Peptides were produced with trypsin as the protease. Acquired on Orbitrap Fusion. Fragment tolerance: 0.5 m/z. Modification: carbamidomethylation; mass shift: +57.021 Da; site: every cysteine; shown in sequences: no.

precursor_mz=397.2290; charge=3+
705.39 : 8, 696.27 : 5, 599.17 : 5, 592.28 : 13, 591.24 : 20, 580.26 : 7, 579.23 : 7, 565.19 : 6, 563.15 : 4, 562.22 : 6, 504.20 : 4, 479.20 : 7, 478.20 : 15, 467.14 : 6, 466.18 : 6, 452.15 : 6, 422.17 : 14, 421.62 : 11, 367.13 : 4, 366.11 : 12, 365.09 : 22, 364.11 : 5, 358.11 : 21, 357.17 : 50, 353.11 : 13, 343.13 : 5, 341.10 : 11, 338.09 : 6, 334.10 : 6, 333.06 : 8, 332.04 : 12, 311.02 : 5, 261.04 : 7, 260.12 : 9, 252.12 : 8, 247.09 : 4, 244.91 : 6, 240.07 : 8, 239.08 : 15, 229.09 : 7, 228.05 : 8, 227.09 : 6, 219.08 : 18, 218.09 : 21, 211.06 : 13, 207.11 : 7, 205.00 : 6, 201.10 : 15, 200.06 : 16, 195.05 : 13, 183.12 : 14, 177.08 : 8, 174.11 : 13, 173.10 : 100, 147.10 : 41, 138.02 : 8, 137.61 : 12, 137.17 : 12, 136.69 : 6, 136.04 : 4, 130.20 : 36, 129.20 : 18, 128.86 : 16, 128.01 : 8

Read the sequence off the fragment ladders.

Precursor record: m/z 397.2290 | charge 3+ | neutral mass 1188.665 Da.

Starting from water plus a proton (19.018), the y series reads from the C-terminus:
y1 147.10: +128.08 = K/Q
y2 218.09: +70.99 = A
y3 365.09: +147.00 = F
y4 478.20: +113.11 = L/I
y5 591.24: +113.04 = L/I
y6 705.39: +114.15 = N
Subtracting the last y ion from MH+: 484.28 = unidentified residues

b series, N-terminal residue first, counted from a proton (1.007):
b2 247.09: +246.08 = possibly D + M, or F + V, or M(+15.99) + V (order not shown)
b(n) 599.17: +352.08 = unidentified residues

Between the cleavages of b 247.09 and y 705.39, by the precursor mass: 238.20 = possibly H + T (order not shown)

From these steps alone: <246.08><238.20>NLLFA(K/Q). L = Leu or Ile.

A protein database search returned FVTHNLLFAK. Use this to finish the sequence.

246.08 = FV (calculated 246.137)
238.20 = TH (calculated 238.107)
Peptide mass: 1188.666 Da (calculated).

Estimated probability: 99%
Peak annotations: 357.17 (b6++); 147.10 (y1+); 365.09 (y3+); 218.09 (y2+); 591.24 (y5+); 200.06 (y2-H2O+); 478.20 (y4+); 183.12 (y3++); 422.17 (y7++); 353.11 (y6++); 705.39 (y6+); 599.17 (b5+); 247.09 (b2+)